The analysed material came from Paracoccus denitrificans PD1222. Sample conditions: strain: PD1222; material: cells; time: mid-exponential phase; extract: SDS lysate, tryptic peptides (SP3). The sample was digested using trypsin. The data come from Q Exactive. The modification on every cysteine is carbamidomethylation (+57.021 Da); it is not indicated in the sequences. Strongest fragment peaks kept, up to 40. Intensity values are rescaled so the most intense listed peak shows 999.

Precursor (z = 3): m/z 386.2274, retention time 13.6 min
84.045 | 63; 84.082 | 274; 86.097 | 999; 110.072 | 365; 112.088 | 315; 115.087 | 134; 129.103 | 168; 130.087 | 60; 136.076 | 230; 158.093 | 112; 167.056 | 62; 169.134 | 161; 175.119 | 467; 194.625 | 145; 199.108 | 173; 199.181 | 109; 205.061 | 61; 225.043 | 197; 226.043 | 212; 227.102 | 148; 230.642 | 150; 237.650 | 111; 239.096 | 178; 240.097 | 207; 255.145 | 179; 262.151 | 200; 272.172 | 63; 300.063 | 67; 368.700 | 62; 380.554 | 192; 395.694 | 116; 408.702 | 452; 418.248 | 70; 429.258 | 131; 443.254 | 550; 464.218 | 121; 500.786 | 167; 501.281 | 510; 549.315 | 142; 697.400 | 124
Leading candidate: RFRPVGTAPR [0.99]
PTMs: none | Chemical formula: C51H85N19O12 | Calculated monoisotopic mass: 1155.6625 Da | Intensity explained: 35% | Bonds covered: 5 of 9 | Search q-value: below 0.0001 | Protein match: Precorrin-4 C11-methyltransferase (Pden_2540, A1B533) | Position in protein: 245-254 | Taxon: Paracoccus denitrificans
What each peak is: Imm-R-NH3 = 112.088 | y1-NH3 = 158.093 | y1 = 175.119 | b3^2 = 230.642 | y2-NH3 = 255.145 | y2 = 272.172 | parent-NH3^3 = 380.554 | y8-H2O^2 = 418.248 | b8^2 = 443.254 | y9^2 = 500.786 | y5 = 501.281 | y7 = 697.400